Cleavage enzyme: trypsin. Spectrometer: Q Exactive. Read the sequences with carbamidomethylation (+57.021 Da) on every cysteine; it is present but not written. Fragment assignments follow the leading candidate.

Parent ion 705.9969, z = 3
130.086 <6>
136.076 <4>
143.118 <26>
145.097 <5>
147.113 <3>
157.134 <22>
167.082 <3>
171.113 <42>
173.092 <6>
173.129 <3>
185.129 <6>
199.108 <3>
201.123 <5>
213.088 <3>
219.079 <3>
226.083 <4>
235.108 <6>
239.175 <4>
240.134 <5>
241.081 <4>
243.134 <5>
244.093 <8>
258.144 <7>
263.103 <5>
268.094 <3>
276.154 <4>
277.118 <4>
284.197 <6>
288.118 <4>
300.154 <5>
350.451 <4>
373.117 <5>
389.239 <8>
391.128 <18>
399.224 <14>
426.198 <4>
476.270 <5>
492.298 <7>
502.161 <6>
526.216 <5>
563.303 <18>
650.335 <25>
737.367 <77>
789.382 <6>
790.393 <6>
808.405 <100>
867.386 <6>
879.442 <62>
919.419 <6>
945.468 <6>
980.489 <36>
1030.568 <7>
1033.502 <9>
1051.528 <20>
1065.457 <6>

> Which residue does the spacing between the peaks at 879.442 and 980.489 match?
Observed difference: 101.047. Matching residue: threonine (T). Residue mass: 101.048.

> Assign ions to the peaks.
[(147.11, "y1"), (276.15, "y2"), (389.24, "y3"), (476.27, "y4"), (563.30, "y5"), (650.34, "y6"), (737.37, "y7"), (808.41, "y8"), (879.44, "y9"), (980.49, "y10"), (1051.53, "y11"), (171.11, "b2"), (284.20, "b3"), (399.22, "b4"), (789.38, "b7"), (1065.46, "b9"), (130.09, "y1-NH3"), (258.14, "y2-H2O"), (790.39, "y8-H2O"), (143.12, "a2"), (145.10, "int(AT-CO)"), (157.13, "int(AL-CO)"), (173.09, "int(AT)"), (173.13, "int(SL-CO)"), (185.13, "int(AL)"), (201.12, "int(SL)"), (219.08, "int(M[Oxidation]A)"), (226.08, "int(EN-H2O)"), (235.11, "int(DF-CO)"), (243.13, "int(LE)"), (244.09, "int(EN)"), (263.10, "int(DF)"), (277.12, "int(FE)"), (300.15, "int(ALD)"), (373.12, "int(NEM[Oxidation]-H2O)"), (391.13, "int(NEM[Oxidation])")]

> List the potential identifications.
VALDFENEM[Oxidation]ATAASSSSLEK (0.99)

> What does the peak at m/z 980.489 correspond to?
m/z 980.489 is assigned as y10, that is, the last 10 residues (TAASSSSLEK), charge 1+.

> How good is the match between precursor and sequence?
Computed m/z 705.9965, giving +0.5 ppm error.